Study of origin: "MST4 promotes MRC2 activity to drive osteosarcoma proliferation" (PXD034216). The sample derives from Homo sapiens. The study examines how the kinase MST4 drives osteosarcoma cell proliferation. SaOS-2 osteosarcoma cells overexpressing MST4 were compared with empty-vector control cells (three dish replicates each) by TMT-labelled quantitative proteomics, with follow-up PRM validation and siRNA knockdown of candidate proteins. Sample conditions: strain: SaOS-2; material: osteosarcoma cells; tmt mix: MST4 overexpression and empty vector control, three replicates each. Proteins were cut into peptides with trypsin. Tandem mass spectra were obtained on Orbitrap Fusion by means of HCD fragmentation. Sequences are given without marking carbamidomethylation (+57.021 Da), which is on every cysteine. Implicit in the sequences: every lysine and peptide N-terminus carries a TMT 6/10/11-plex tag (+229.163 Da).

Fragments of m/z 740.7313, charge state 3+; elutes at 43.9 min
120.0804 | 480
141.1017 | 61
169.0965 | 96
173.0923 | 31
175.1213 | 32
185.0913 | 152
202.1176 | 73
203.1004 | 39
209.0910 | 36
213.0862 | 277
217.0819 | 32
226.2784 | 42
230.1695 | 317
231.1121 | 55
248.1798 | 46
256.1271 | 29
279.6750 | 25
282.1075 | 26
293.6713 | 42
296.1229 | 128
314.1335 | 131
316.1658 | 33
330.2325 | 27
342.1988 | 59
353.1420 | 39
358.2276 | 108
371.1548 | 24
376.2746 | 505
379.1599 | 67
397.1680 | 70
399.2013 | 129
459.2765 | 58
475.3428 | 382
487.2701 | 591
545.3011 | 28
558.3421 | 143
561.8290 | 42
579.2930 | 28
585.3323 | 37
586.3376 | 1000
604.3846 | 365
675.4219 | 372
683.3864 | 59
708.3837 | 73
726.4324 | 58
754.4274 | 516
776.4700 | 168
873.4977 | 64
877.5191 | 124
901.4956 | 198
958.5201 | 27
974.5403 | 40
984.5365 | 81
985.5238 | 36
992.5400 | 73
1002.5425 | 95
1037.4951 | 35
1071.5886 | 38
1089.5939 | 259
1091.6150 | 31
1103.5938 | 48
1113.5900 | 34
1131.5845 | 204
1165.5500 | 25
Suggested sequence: QEVPAFTEPDTTAEVK (99%)
Elemental formula: C93[13C]8H160N20[15N]2O33
Mass error: -0.3 ppm
Matched intensity: 87%
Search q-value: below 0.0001
From protein: Activating signal cointegrator 1 (TRIP4, Q15650)
Protein's organism: Homo sapiens
Measured neutral mass: 2219.172 Da
Order not fixed by the main ion series: none
Assignments: 120.0804 imm. F, 141.1017 internal PA-CO, 169.0965 internal PA, 173.0923 internal TA, 185.0913 internal PD-CO, 203.1004 internal TT, 213.0862 internal PD, 217.0819 internal DT, 230.1695 cleaved tag, 296.1229 internal PDT-H2O, 314.1335 internal PDT, 316.1658 internal PAF, 330.2325 a1, 358.2276 b1, 376.2746 y1, 459.2765 a2, 475.3428 y2, 487.2701 b2, 545.3011 y8++, 558.3421 a3, 586.3376 b3, 604.3846 y3, 675.4219 y4, 683.3864 b4, 726.4324 a5, 754.4274 b5, 776.4700 y5, 873.4977 a6, 877.5191 y6, 901.4956 b6, 974.5403 y7-H2O, 984.5365 b7-H2O, 985.5238 b7-NH3, 992.5400 y7, 1002.5425 b7, 1071.5886 y8-H2O, 1089.5939 y8, 1103.5938 a8, 1131.5845 b8